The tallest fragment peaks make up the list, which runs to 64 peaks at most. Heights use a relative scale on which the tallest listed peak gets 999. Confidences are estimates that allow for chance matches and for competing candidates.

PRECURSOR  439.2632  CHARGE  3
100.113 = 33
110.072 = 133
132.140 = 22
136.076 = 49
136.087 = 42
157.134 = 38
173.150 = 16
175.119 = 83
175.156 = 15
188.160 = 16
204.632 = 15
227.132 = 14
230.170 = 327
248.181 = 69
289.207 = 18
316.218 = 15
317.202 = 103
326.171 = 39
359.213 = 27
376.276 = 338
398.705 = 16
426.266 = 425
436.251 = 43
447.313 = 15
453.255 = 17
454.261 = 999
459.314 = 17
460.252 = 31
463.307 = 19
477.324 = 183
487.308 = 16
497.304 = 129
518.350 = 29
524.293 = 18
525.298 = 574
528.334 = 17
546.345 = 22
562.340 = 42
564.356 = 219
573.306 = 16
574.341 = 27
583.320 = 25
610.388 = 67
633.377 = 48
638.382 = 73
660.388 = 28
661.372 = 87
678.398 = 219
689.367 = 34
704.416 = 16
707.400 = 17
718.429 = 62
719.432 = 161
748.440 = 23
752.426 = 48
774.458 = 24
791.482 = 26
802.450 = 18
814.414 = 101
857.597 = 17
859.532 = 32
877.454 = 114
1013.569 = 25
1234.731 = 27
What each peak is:
454.26	b2
525.30	b3
426.27	a2
376.28	y1
230.17	tag ion
564.36	y3
678.40	y4
477.32	y2
110.07	immonium H
497.30	a3
317.20	b1
661.37	y4-NH3
638.38	b4
610.39	a4
752.43	b5
436.25	b2-H2O
660.39	y4-H2O
791.48	y5
774.46	y5-NH3
546.35	y3-H2O
289.21	a1
459.31	y2-H2O
Top candidate: (tmt)-SHALNSTK(tmt) 0.99
Theoretical neutral mass: 1314.7661 Da
Precursor mass error: +1.2 ppm
Intensity explained: 74%
Source protein: Large ribosomal subunit protein bL28 (rpmB, P66152)
Position in protein: 19-26
Organism: Staphylococcus aureus

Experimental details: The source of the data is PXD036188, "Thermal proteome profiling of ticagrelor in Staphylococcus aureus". In terms of species, the sample is from Staphylococcus aureus. The sample: tmt mix: ticagrelor doses and temperatures (2D thermal proteome profiling). Protein cleavage by trypsin. The measurements were made on Q Exactive.